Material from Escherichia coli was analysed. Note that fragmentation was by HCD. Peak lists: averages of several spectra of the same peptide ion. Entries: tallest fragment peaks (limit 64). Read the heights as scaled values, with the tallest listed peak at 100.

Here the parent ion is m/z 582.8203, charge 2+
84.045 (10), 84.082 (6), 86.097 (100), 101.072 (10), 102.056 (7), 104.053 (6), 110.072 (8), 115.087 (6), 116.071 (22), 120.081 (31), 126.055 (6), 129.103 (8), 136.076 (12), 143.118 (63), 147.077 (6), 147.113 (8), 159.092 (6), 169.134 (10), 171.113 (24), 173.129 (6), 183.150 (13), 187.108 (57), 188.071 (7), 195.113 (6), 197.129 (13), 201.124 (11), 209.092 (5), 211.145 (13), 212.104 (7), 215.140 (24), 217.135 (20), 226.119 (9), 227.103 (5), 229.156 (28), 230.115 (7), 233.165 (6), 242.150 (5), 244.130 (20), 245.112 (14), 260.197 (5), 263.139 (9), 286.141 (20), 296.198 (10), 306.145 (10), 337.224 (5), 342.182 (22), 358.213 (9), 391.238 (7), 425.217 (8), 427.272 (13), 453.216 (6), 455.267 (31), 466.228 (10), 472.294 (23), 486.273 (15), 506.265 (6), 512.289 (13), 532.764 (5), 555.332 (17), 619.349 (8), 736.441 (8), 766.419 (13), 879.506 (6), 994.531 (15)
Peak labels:
| m/z | ion |
|---|---|
| 147.113 | y1 |
| 260.197 | y2 |
| 391.238 | y3 |
| 506.265 | y4 |
| 619.349 | y5 |
| 766.419 | y6 |
| 879.506 | y7 |
| 994.531 | y8 |
| 171.113 | b2 |
| 286.141 | b3 |
| 129.103 | y1-18 |
| 143.118 | a2 |
| 84.082 | imm. K-17 |
| 86.097 | imm. L/I |
| 104.053 | imm. M |
| 120.081 | imm. F |
Peptide candidates:
  AVDLFLDMLK (99%)
Mods: none
Formula: C54H89N11O15S
Bonds covered: 8 of 9
From protein: Lipopolysaccharide assembly protein B (lapB, P0AB58)
Residues: 54-63